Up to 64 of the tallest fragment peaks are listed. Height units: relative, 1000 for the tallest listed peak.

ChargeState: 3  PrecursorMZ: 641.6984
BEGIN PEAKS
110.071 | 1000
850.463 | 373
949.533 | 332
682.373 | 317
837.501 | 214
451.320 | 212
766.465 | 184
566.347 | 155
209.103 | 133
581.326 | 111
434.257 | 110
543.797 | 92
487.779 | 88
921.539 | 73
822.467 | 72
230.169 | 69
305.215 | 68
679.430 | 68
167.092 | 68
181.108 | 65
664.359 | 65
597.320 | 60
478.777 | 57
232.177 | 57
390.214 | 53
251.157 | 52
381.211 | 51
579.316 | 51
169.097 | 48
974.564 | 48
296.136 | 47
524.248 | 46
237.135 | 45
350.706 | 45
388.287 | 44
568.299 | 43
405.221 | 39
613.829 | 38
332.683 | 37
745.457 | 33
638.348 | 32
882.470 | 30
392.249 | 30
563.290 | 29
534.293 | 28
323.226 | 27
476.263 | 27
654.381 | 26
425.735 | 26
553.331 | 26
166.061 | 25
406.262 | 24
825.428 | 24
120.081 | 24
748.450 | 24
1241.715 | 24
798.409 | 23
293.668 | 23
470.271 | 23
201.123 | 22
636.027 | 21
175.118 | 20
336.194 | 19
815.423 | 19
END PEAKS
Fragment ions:
451.320: y1 +K[TMTpro]
566.347: y2 +D
679.430: y3 +L
766.465: y4 +S
837.501: y5 +A
974.564: y6 +H
487.779: y6^2
1241.715: y9 +PAV
434.257: b1 +[TMTpro]-E
581.326: b2 +F
682.373: b3 +T
850.463: b5 +PA
949.533: b6 +V
543.797: b7^2 +H
579.316: b8^2 +A
748.450: y4-H2O
478.777: y6-H2O^2
664.359: b3-H2O
613.829: b9-H2O^2
406.262: a1
553.331: a2
654.381: a3
822.467: a5
921.539: a6
636.027: prec-NH3^3
169.097: int. PA
181.108: int. HA-CO
201.123: int. SL
209.103: int. HA
237.135: int. VH
296.136: int. HAS
405.221: int. PAVH
476.263: int. PAVHA
563.290: int. PAVHAS
110.071: immonium H
120.081: immonium F
305.215: whole tag
Rank 1: [TMTpro]-EFTPAVHASLDK[TMTpro]
Reliability: confident
Mods: a TMTpro tag on the N-terminus and a TMTpro tag on K12
Chemical formula: C75[13C]14H141N17[15N]4O25
Error: -1.3 ppm
Bonds covered: 10 of 11
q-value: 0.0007
From protein: Hemoglobin subunit alpha (HBA1, P69905)
Position in protein: 117-128
Precursor neutral mass: 1922.073 Da
Order not shown by the fragments: P4-A5

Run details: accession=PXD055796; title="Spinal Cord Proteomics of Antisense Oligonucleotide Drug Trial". Species sampled: Homo sapiens. Experimental condition: run type: fraction series; material: spinal cord tissue; extract: high-pH reversed-phase peptide fraction; fraction: 87. Proteolysis: trypsin. Peptides were fragmented with HCD and the spectra were recorded on Orbitrap Astral.